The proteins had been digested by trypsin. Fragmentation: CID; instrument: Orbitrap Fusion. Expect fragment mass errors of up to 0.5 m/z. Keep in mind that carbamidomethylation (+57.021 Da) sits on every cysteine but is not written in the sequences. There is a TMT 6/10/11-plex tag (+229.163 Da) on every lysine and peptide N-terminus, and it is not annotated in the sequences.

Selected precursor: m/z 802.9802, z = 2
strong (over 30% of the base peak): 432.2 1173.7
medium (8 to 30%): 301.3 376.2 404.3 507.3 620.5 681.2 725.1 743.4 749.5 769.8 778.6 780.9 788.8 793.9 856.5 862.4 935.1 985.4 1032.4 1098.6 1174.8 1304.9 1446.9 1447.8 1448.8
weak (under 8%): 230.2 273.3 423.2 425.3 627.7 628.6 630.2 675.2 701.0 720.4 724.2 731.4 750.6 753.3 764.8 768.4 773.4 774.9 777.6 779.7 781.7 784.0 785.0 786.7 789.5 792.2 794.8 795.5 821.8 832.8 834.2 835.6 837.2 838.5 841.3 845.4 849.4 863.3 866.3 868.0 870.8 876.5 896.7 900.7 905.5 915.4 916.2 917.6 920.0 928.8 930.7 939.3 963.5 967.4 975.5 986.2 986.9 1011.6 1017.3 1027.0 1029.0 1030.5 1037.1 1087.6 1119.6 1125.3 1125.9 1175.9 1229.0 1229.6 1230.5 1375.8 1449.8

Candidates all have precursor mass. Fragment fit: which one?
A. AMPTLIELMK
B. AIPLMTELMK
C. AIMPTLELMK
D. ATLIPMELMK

A, i.e. AMPTLIELMK.

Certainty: high
Matched peaks: y8 (1173.7), b2 (432.2), y4 (749.5), y1 (376.2), b1 (301.3), b7 (985.4), y3 (620.5), y2 (507.3), y8 isotope (1174.8), y9 (1304.9), b5 (743.4), b8 (1098.6), y5 (862.4), b6 (856.5), a2 (404.3), precursor-H2O++ (793.9), y4 isotope (750.6), b9 (1229.6), b6-H2O (838.5), a1 (273.3), b7 isotope (986.2), y5 isotope (863.3), b9 isotope (1230.5)